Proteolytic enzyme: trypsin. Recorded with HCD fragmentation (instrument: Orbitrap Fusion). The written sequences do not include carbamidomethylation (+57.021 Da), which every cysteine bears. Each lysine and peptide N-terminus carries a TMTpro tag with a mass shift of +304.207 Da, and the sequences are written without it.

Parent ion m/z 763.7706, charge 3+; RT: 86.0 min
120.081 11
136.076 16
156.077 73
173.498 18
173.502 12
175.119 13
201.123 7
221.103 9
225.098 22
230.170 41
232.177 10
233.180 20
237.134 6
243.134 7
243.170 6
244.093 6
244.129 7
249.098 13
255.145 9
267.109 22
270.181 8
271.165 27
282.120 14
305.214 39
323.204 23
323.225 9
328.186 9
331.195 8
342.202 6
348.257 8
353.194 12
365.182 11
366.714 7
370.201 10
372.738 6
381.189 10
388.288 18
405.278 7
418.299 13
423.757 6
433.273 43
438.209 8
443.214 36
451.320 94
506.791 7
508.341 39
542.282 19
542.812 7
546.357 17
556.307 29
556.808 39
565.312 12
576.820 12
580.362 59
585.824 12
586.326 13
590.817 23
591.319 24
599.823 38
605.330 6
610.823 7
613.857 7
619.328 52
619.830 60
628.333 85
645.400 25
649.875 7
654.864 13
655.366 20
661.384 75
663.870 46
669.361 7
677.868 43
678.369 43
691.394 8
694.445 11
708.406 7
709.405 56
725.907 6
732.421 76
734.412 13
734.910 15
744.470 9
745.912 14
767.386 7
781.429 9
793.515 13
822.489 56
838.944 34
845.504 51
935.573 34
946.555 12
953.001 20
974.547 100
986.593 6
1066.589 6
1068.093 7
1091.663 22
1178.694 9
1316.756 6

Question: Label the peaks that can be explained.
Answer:
| m/z | ion |
|---|---|
| 451.320 | y(1) |
| 580.362 | y(2) |
| 709.405 | y(3) |
| 822.489 | y(4) |
| 935.573 | y(5) |
| 1091.663 | y(7) |
| 1178.694 | y(8) |
| 433.273 | b(1) |
| 546.357 | b(2) |
| 661.384 | b(3) |
| 732.421 | b(4) |
| 845.504 | b(5) |
| 974.547 | b(6) |
| 556.307 | b(7)²⁺ |
| 599.823 | b(8)²⁺ |
| 628.333 | b(9)²⁺ |
| 677.868 | b(10)²⁺ |
| 734.412 | b(11)²⁺ |
| 691.394 | y(3)-H2O |
| 590.817 | b(8)-H2O²⁺ |
| 619.328 | b(9)-H2O²⁺ |
| 669.361 | b(10)-NH3²⁺ |
| 405.278 | a(1) |
| 946.555 | a(6) |
| 225.098 | int. HS |
| 243.134 | int. LE |
| 244.129 | int. SGV |
| 249.098 | int. EH-H2O |
| 267.109 | int. EH |
| 270.181 | int. GVL |
| 282.120 | int. HSG |
| 381.189 | int. HSGV |
| 305.214 | intact tag |
| 556.808 | b(7)²⁺ isotope |
| 591.319 | b(8)-H2O²⁺ isotope |
| 619.830 | b(9)-H2O²⁺ isotope |
| 678.369 | b(10)²⁺ isotope |
| 734.910 | b(11)²⁺ isotope |

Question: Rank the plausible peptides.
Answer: QLDALEHSGVLLEEK
Estimated confidence: 99%

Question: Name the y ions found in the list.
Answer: y1, y2, y3, y4, y5, y7 and y8.

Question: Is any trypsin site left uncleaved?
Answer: No.